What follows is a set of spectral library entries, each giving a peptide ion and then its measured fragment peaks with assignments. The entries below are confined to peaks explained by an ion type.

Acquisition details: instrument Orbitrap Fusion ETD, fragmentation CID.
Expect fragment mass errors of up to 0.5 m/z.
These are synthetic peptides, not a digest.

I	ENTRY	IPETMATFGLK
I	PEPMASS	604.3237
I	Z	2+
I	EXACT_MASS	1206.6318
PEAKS
	(211.1 : 1) <b2>
	(340.1 : 1) <b3>
	(441.1 : 1) <b4>
	(464.2 : 2) <y4>
	(538.9 : 15) <y10-H2O++>
	(547.8 : 100) <y10++>
	(565.3 : 3) <y5>
	(572.2 : 1) <b5>
	(595.4 : 8) <parent-H2O++>
	(636.3 : 6) <y6>
	(637.3 : 1) <y6 13C>
	(767.3 : 5) <y7>
	(768.3 : 1) <y7 13C>
	(868.4 : 13) <y8>
	(869.3 : 4) <y8 13C>
	(997.4 : 12) <y9>
	(998.4 : 3) <y9 13C>
	(1094.4 : 6) <y10>
	(1095.4 : 2) <y10 13C>
ID confidence: 99%

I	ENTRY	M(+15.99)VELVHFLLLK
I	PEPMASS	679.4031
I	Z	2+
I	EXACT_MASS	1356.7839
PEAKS
	(219.0 : 14) <a2>
	(247.1 : 16) <b2>
	(260.1 : 9) <y2>
	(358.1 : 4) <b3-H2O>
	(373.2 : 15) <y3>
	(376.1 : 42) <b3>
	(461.1 : 5) <a4>
	(471.2 : 6) <b4-H2O>
	(486.3 : 14) <y4>
	(489.2 : 26) <b4>
	(556.4 : 23) <y9++>
	(560.3 : 7) <a5>
	(588.2 : 14) <b5>
	(633.4 : 55) <y5>
	(634.4 : 7) <y5 13C>
	(670.2 : 23) <parent-H2O++>
	(725.2 : 19) <b6>
	(770.4 : 100) <y6>
	(771.4 : 20) <y6 13C>
	(869.5 : 75) <y7>
	(870.5 : 14) <y7 13C>
	(872.3 : 12) <b7>
	(982.5 : 60) <y8>
	(983.5 : 13) <y8 13C>
	(985.4 : 28) <b8>
	(986.4 : 6) <b8 13C>
	(1098.5 : 40) <b9>
	(1099.5 : 8) <b9 13C>
	(1111.6 : 74) <y9>
	(1112.6 : 19) <y9 13C>
	(1211.5 : 33) <b10>
	(1212.5 : 9) <b10 13C>
ID confidence: 90%

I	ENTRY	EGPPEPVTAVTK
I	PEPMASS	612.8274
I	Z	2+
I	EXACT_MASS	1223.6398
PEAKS
	(248.1 : 5) <y2>
	(266.0 : 4) <b3-H2O>
	(347.1 : 4) <y3>
	(363.0 : 6) <b4-H2O>
	(418.2 : 5) <y4>
	(492.1 : 51) <b5-H2O>
	(510.1 : 6) <b5>
	(519.2 : 8) <y5>
	(519.9 : 96) <y10++>
	(548.4 : 7) <y11++>
	(603.6 : 33) <parent-H2O++>
	(688.2 : 4) <b7-H2O>
	(715.3 : 100) <y7>
	(716.3 : 20) <y7 13C>
	(789.3 : 2) <b8-H2O>
	(844.5 : 5) <y8>
	(845.4 : 2) <y8 13C>
	(941.4 : 14) <y9>
	(942.4 : 4) <y9 13C>
	(959.4 : 4) <b10-H2O>
	(977.4 : 3) <b10>
	(1060.4 : 2) <b11-H2O>
ID confidence: 99%

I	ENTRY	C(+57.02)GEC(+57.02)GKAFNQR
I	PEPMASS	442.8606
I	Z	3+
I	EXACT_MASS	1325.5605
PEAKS
	(218.1 : 4) <b2>
	(303.2 : 4) <y2>
	(329.0 : 4) <b3-H2O>
	(347.1 : 9) <b3>
	(410.8 : 28) <y7++>
	(417.2 : 19) <y3>
	(418.2 : 4) <y3 13C>
	(436.9 : 100) <parent-H2O+++>
	(490.9 : 40) <y8++>
	(546.3 : 16) <y9-H2O++ or y4-H2O>
	(555.3 : 29) <y9++>
	(564.2 : 16) <y4>
	(565.2 : 5) <y4 13C>
	(583.8 : 34) <y10++>
	(635.3 : 12) <y5>
	(636.3 : 4) <y5 13C>
	(692.2 : 4) <b6>
ID confidence: 99%

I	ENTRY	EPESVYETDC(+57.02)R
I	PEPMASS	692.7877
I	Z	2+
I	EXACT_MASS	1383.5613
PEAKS
	(335.1 : 11) <y2>
	(338.1 : 11) <b3-H2O>
	(425.1 : 4) <b4-H2O>
	(450.1 : 10) <y3>
	(506.2 : 56) <y8-H2O++>
	(524.2 : 26) <b5-H2O>
	(525.1 : 3) <b5-H2O 13C>
	(542.2 : 2) <b5>
	(551.2 : 25) <y4>
	(552.2 : 2) <y4 13C>
	(579.8 : 3) <y9++>
	(662.3 : 3) <y5-H2O>
	(680.2 : 29) <y5>
	(681.2 : 4) <y5 13C>
	(683.6 : 8) <parent-H2O++>
	(816.3 : 7) <b7-H2O>
	(817.3 : 1) <b7-H2O 13C>
	(825.2 : 4) <y6-H2O>
	(843.2 : 100) <y6>
	(844.3 : 19) <y6 13C>
	(917.3 : 5) <b8-H2O>
	(942.3 : 7) <y7>
	(943.3 : 1) <y7 13C>
	(1029.3 : 7) <y8>
	(1030.3 : 2) <y8 13C>
	(1050.4 : 4) <b9>
ID confidence: 99%